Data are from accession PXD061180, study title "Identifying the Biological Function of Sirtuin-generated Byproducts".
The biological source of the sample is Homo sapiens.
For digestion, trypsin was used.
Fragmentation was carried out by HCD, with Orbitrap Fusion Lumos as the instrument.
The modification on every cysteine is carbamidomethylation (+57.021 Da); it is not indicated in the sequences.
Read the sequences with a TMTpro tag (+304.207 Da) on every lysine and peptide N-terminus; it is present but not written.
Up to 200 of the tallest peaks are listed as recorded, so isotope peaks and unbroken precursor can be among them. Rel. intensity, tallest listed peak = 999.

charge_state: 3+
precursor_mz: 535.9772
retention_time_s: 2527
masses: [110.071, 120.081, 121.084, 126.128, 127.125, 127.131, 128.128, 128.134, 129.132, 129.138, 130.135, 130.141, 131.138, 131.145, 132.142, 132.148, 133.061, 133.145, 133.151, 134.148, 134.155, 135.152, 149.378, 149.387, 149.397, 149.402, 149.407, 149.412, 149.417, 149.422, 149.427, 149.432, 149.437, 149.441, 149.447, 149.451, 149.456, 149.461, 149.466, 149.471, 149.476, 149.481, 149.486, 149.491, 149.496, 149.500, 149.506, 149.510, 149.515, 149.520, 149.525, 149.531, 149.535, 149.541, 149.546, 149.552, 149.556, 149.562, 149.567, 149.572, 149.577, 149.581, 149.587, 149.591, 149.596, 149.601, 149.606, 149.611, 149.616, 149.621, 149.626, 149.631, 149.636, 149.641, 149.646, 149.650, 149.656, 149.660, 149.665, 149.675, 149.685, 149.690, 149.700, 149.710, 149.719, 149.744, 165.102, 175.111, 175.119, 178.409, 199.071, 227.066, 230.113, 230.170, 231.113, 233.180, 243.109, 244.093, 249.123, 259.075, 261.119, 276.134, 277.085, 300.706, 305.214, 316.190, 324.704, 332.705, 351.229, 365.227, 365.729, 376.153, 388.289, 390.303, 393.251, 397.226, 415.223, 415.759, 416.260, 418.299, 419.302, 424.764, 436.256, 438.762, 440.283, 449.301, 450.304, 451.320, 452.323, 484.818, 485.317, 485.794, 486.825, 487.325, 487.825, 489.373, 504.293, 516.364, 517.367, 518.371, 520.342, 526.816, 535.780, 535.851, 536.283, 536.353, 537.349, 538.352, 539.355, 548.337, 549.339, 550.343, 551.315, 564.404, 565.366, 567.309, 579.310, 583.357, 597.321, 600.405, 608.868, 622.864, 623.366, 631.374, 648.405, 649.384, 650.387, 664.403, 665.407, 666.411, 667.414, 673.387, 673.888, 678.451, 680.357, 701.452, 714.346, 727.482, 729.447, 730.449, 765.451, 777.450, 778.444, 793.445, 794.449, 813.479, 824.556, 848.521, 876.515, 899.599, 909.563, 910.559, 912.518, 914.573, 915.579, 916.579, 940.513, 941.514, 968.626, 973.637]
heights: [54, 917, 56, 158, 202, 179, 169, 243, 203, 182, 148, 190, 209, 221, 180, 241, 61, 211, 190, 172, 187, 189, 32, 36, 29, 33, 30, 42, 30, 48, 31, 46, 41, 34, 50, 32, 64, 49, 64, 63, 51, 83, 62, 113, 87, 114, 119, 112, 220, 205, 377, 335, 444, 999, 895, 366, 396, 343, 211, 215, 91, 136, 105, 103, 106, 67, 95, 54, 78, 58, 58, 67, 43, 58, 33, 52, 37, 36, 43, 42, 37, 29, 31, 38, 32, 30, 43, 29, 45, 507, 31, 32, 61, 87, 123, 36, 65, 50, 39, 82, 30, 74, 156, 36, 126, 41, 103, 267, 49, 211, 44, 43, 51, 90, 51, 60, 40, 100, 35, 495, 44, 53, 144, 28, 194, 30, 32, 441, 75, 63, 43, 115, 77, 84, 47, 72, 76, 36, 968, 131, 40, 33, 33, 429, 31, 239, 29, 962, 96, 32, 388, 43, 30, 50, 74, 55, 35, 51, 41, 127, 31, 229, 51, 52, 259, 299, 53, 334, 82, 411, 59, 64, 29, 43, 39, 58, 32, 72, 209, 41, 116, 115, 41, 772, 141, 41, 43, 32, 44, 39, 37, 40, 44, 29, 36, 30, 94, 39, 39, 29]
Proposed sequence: LVM(ox)EFQSK - secure, 99%
PTMs: oxidation on M3 | Calculated monoisotopic mass: 1604.9093 Da | Error: +0.3 ppm | Bond coverage: 7 of 7 | Source protein: Bridge-like lipid transfer protein family member 3A (BLTP3A, Q6BDS2) | Location: 397-404 | Species: Homo sapiens | Observed mass: 1604.910 Da
Fragment ions:
  120.081 imm. F
  121.084 imm. F iso1
  126.128 reporter
  127.125 reporter
  127.131 reporter
  128.128 reporter
  128.134 reporter
  129.132 reporter
  129.138 reporter
  130.135 reporter
  130.141 reporter
  131.138 reporter
  131.145 reporter
  132.142 reporter
  132.148 reporter
  133.145 reporter
  133.151 reporter
  134.148 reporter
  134.155 reporter
  135.152 reporter
  305.214 intact tag
  324.704 y3-H2O 2+
  376.153 int. VM(ox)E
  390.303 a1
  418.299 b1
  419.302 b1 iso1
  451.320 y1
  452.323 y1 iso1
  489.373 a2
  517.367 b2
  518.371 b2 iso1
  520.342 y2-H2O
  538.352 y2
  539.355 y2 iso1
  600.405 b3-CH4SO
  648.405 y3-H2O
  649.384 y3-NH3
  650.387 y3-NH3 iso1
  664.403 b3
  665.407 b3 iso1
  666.411 y3
  667.414 y3 iso1
  729.447 b4-CH4SO
  730.449 b4-CH4SO iso1
  765.451 a4
  793.445 b4
  794.449 b4 iso1
  813.479 y4
  876.515 b5-CH4SO
  912.518 a5
  940.513 b5
  941.514 b5 iso1